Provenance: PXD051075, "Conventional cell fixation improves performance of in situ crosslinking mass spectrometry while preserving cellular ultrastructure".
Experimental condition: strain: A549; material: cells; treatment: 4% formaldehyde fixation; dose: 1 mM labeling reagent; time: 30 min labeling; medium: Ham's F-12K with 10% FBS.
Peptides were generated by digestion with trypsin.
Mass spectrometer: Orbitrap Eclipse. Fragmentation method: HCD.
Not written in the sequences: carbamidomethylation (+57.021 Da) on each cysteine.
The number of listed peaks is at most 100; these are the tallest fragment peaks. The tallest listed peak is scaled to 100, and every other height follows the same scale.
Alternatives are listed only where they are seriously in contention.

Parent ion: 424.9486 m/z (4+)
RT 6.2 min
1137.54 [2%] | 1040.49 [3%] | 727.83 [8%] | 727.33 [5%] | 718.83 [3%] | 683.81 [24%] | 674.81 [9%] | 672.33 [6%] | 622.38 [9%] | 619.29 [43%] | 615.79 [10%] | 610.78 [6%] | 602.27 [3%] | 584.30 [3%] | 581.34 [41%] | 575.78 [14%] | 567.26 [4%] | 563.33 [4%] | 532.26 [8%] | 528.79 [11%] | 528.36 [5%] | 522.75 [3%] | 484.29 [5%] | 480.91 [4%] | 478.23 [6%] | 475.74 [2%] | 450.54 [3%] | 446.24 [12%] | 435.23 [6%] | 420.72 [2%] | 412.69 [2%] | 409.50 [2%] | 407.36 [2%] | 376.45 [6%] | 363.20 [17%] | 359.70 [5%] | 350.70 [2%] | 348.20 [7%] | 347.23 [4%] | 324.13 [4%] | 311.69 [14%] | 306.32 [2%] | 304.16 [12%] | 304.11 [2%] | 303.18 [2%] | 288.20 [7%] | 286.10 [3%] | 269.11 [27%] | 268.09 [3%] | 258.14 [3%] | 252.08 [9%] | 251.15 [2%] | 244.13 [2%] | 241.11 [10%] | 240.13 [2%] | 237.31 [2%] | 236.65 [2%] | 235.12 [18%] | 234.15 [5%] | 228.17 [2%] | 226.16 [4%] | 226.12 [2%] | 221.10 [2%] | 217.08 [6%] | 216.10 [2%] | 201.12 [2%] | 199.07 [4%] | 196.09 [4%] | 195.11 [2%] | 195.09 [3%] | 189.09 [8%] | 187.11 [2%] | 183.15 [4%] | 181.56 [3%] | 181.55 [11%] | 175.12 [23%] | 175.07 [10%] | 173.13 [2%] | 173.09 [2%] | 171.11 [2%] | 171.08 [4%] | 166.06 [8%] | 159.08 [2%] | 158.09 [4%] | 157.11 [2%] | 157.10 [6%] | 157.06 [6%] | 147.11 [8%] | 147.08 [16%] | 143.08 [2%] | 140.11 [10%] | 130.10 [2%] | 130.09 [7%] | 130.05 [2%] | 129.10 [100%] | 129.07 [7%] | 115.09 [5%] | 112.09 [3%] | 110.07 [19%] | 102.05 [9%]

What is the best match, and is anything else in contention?
GVSSESSGDREKDSTR (near certain)

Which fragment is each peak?
m/z 175.12: y1
m/z 363.20: y3
m/z 478.23: y4
m/z 446.24: y7++
m/z 532.26: y9++
m/z 575.78: y10++
m/z 619.29: y11++
m/z 683.81: y12++
m/z 727.33: y13++
m/z 157.10: b2
m/z 244.13: b3
m/z 157.11: y1-H2O
m/z 158.09: y1-NH3
m/z 567.26: y10-NH3++
m/z 610.78: y11-NH3++
m/z 674.81: y12-H2O++
m/z 226.12: b3-H2O
m/z 129.10: a2
m/z 286.10: int SSE-H2O
m/z 304.11: int SSE
m/z 102.05: Imm-E
m/z 112.09: Imm-R-NH3
m/z 727.83: y13++ iso1